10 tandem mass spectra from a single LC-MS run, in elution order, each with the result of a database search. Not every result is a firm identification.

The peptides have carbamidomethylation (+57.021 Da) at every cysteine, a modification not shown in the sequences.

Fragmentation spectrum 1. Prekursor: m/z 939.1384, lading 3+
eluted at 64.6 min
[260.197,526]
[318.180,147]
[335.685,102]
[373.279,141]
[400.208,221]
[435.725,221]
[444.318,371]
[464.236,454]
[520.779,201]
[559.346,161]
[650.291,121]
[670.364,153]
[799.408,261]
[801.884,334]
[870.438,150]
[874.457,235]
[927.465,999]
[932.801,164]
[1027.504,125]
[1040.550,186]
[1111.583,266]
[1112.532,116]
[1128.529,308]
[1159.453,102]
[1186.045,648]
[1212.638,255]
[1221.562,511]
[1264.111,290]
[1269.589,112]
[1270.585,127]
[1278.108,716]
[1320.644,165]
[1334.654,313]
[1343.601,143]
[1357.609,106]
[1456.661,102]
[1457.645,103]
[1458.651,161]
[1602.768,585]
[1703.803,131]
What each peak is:
260.20  y2
373.28  y3
444.32  y4
559.35  y5
1602.77  y15
801.88  y15(2+)
1703.80  y16
670.36  b8
335.69  b8(2+)
799.41  b9
400.21  b9(2+)
870.44  b10
435.73  b10(2+)
927.47  b11
464.24  b11(2+)
1040.55  b12
520.78  b12(2+)
1111.58  b13
1212.64  b14
1027.50  b22(2+)
1128.53  b24(2+)
1186.05  b25(2+)
1221.56  b26(2+)
1278.11  b27(2+)
1334.65  b28(2+)
1320.64  y28-H2O(2+)
1269.59  b27-NH3(2+)
932.80  parent-H2O(3+)
Possible peptides:
  RAAAASAAEAGIATPGTEGERDSDDALLK via the M+1 peak (probable)
Mods: none | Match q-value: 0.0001 | Neutral mass: 2814.393 Da (M+1 peak)

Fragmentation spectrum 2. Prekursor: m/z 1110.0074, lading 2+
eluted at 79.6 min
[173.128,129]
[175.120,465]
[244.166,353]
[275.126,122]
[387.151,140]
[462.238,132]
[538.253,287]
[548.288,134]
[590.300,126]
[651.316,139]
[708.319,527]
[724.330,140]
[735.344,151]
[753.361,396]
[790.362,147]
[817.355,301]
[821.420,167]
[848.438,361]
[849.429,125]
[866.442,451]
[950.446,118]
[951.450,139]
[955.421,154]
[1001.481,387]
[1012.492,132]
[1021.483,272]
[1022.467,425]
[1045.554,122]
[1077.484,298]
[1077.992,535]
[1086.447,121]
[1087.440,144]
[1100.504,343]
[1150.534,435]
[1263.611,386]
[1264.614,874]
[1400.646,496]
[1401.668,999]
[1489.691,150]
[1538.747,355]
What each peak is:
175.12  y1
548.29  y4
708.32  y5
950.45  y7
1021.48  y8
1150.53  y9
1263.61  y10
817.36  b7
1100.50  parent-NH3(2+)
951.45  y7 13C
1264.61  y10 13C
Possible peptides:
  TDTFSQHHLEALECPFER via the M+2 peak (probable)
Mods: only the fixed ones | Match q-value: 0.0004 | Neutral mass: 2218.000 Da (M+2 peak)

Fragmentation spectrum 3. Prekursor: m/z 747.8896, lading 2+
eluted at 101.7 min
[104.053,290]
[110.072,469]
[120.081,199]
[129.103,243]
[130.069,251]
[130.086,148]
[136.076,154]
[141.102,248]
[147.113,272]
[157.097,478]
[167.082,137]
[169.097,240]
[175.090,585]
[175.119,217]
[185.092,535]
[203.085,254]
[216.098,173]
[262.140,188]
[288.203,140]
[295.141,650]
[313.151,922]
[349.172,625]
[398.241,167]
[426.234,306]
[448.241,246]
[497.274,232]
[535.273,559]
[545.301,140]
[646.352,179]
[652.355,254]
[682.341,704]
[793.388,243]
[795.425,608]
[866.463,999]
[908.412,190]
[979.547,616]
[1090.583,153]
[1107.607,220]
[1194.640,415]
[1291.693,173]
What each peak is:
147.11  y1
262.14  y2
349.17  y3
448.24  y4
535.27  y5
682.34  y6
795.43  y7
866.46  y8
979.55  y9
1107.61  y10
1194.64  y11
1291.69  y12
646.35  y12(2+)
203.09  b2
129.10  y1-H2O
130.09  y1-NH3
1090.58  y10-NH3
545.30  y10-H2O(2+)
175.09  a2
141.10  AP-CO internal
157.10  PS-CO internal
167.08  PS-H2O internal
169.10  AP internal
185.09  PS internal
216.10  SQ internal
295.14  PSQ-H2O internal
313.15  PSQ internal
426.23  PSQL internal
497.27  PSQLA internal
104.05  immonium M
120.08  immonium F
Possible peptides:
  MAPSQLALFSVSDK via the M+1 peak (confident)
Mods: none | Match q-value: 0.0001 | Neutral mass: 1493.765 Da (M+1 peak)

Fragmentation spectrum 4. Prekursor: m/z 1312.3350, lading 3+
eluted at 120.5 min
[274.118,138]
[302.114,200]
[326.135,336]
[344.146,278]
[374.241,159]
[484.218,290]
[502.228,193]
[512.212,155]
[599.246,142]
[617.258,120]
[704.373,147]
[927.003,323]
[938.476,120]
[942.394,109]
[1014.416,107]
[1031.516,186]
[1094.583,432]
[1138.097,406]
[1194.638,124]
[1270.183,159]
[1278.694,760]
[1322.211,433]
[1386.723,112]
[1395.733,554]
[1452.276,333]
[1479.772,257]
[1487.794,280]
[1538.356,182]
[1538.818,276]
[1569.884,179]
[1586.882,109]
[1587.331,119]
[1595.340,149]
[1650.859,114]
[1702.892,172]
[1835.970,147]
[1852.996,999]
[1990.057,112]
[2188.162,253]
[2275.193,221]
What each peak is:
374.24  y3
1031.52  y9
1569.88  y14
1853.00  y17
927.00  y17(2+)
1990.06  y18
2188.16  y20
1094.58  y20(2+)
2275.19  y21
1138.10  y21(2+)
1194.64  y22(2+)
1278.69  y24(2+)
1322.21  y25(2+)
1395.73  y26(2+)
1452.28  y27(2+)
1487.79  y28(2+)
1595.34  y30(2+)
1702.89  y32(2+)
344.15  b3
617.26  b5
1835.97  y17-NH3
1270.18  y24-NH3(2+)
1386.72  y26-H2O(2+)
1650.86  y31-NH3(2+)
326.14  b3-H2O
512.21  b4-H2O
599.25  b5-H2O
942.39  b8-H2O
1014.42  b9-NH3
274.12  WS internal
302.11  DW internal
Possible peptides:
  EVDWSQNTAIFSPAISPTHPGEGLVLRPLCTADLNK via the M+1 peak (probable)
Mods: only the fixed ones | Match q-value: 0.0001 | Neutral mass: 3933.983 Da (M+1 peak)

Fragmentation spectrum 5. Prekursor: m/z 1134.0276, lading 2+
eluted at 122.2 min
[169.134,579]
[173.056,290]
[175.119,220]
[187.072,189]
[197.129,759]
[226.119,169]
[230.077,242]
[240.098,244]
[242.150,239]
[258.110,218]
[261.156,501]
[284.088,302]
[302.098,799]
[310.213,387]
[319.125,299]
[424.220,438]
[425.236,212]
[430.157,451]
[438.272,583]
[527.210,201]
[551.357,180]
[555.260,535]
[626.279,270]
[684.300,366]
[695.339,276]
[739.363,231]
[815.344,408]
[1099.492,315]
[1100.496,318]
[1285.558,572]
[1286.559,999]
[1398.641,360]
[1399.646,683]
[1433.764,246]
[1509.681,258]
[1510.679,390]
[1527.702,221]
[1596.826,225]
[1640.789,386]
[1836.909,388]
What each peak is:
261.16  y2
424.22  y3
555.26  y4
684.30  y5
815.34  y6
1099.49  y9
1285.56  y11
1398.64  y12
173.06  b2
302.10  b3
430.16  b4
527.21  b5
626.28  b6
739.36  b7
1509.68  y13-H2O
284.09  b3-H2O
169.13  PV-CO internal
187.07  GE internal
197.13  PV internal
226.12  QP internal
240.10  EQ-H2O internal
258.11  EQ internal
310.21  PVL internal
438.27  QPVL internal
1100.50  y9 13C
1286.56  y11 13C
1399.65  y12 13C
1510.68  y13-H2O 13C
Possible peptides:
  DGEQPVLQ[+0.9840]LGEGNIMEMYNK via the M+1 peak (probable)
Mods: deamidation on Q8 | Neutral mass: 2266.041 Da (M+1 peak)

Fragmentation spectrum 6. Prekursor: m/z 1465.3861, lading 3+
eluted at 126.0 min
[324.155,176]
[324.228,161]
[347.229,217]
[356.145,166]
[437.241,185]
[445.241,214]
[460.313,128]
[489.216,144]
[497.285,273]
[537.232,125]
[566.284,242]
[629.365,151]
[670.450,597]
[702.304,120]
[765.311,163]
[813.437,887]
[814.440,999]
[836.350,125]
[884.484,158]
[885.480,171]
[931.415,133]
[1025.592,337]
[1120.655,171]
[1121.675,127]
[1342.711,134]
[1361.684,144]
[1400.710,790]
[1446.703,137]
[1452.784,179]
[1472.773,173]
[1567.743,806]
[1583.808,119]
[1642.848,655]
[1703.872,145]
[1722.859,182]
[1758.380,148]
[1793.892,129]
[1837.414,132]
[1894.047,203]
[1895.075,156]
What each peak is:
347.23  y3
460.31  y4
670.45  y6
1025.59  y9
1894.05  y17
1472.77  y26(2+)
1642.85  y29(2+)
1722.86  y30(2+)
1758.38  y31(2+)
1793.89  y32(2+)
1837.41  y33(2+)
702.30  b7-H2O
931.42  b10-H2O
324.23  PLI internal
356.15  PEE internal
566.28  PEEPL internal
Possible peptides:
  GPTTSFESAACPGWFLCTTLEADRPVSLTNTPEEPLIVTK via the M+1 peak (probable)
Mods: only the fixed ones | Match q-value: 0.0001 | Neutral mass: 4393.136 Da (M+1 peak)

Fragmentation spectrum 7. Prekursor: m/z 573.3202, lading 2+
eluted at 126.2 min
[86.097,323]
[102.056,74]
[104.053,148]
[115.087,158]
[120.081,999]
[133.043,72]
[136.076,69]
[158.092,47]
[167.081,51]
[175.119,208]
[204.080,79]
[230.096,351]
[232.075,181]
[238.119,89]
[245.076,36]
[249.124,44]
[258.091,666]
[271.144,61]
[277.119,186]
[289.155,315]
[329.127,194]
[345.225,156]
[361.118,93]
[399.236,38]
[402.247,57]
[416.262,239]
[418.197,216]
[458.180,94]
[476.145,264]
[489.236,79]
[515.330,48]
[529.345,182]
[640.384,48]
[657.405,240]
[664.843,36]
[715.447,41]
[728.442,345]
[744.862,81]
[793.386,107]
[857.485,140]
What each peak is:
175.12  y1
345.23  y3
416.26  y4
529.35  y5
657.41  y6
728.44  y7
857.49  y8
289.16  b2
418.20  b3
489.24  b4
158.09  y1-NH3
399.24  y4-NH3
640.38  y6-NH3
271.14  b2-H2O
249.12  FE-CO internal
277.12  FE internal
86.10  immonium L/I
102.06  immonium E
120.08  immonium F
Possible peptides:
  [+27.9949]-IFEAQIAGLR (probable)
Mods: formylation on the N-terminus | Error: +1.6 ppm | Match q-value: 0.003 | Neutral mass: 1144.626 Da

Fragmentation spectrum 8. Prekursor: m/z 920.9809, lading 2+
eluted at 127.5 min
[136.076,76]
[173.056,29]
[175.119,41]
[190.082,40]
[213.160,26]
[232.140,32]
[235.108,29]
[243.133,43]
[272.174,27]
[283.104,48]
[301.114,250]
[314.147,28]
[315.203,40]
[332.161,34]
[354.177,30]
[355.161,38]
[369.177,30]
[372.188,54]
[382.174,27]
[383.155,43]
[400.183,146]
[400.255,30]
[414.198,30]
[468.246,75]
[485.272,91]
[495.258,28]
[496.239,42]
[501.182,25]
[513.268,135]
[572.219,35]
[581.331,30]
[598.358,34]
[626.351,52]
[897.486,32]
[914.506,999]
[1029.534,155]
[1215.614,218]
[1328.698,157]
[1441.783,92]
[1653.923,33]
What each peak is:
175.12  y1
232.14  y2
914.51  y9
1029.53  y10
1215.61  y11
1328.70  y12
1441.78  y13
173.06  b2
301.11  b3
400.18  b4
513.27  b5
626.35  b6
897.49  y9-NH3
283.10  b3-H2O
382.17  b4-H2O
383.16  b4-NH3
495.26  b5-H2O
496.24  b5-NH3
372.19  a4
485.27  a5
598.36  a6
213.16  VL internal
Possible peptides:
  N[+0.9840]GQVLLWDPSTGLQVGR (probable)
Mods: deamidation on N1 | Error: -0.4 ppm | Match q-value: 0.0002 | Neutral mass: 1839.947 Da

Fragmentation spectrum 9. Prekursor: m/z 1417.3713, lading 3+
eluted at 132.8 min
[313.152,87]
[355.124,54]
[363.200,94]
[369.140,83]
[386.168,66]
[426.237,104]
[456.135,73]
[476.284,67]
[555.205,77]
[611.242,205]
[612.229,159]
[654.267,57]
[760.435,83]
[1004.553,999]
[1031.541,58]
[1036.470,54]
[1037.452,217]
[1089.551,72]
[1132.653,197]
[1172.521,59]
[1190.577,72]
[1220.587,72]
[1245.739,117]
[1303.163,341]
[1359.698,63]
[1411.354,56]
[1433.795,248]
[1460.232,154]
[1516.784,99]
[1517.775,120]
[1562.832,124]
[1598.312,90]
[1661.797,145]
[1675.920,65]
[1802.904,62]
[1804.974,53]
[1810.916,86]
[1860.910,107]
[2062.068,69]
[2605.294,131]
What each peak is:
363.20  y3
476.28  y4
760.44  y7
1004.55  y9
1132.65  y10
1245.74  y11
1433.80  y13
1562.83  y14
1675.92  y15
1804.97  y16
2062.07  y18
1031.54  y18(2+)
2605.29  y23
1303.16  y23(2+)
1359.70  y24(2+)
1460.23  y26(2+)
1516.78  y27(2+)
1598.31  y28(2+)
1810.92  y32(2+)
386.17  b3
369.14  b3-NH3
611.24  b5-H2O
612.23  b5-NH3
1036.47  b9-H2O
1037.45  b9-NH3
1411.35  parent-NH3(3+)
313.15  PTN internal
426.24  PTNL internal
Possible peptides:
  QQEQDPTNLYISNLPLSMDEQELEGMLKPFGQVISTR via the M+1 peak (confident)
Mods: none | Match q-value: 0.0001 | Neutral mass: 4249.092 Da (M+1 peak)

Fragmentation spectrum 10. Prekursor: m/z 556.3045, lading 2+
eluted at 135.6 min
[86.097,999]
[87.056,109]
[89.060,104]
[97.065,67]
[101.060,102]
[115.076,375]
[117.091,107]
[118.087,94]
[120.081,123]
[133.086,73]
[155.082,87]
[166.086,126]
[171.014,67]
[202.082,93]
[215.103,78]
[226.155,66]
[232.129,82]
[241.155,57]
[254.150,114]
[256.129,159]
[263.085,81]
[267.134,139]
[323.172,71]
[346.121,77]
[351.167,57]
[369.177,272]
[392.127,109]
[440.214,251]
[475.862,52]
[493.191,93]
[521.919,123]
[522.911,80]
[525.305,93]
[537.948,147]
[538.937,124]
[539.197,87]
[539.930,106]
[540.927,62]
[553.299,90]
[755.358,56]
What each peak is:
118.09  y1
232.13  y2
241.16  b2
215.10  y2-NH3
254.15  PGV internal
369.18  PGVD internal
440.21  PGVDA internal
553.30  PGVDAL internal
86.10  immonium L/I
87.06  immonium N
Possible peptides:
  [+27.9949]-VLPGVDALSNV (possible)
Neutral mass: 1110.594 Da

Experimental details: The sample analysed here came from Mus musculus. Experimental condition: genotype: wild type. Enzymatic digestion was performed using trypsin. Fragment ions were generated by HCD.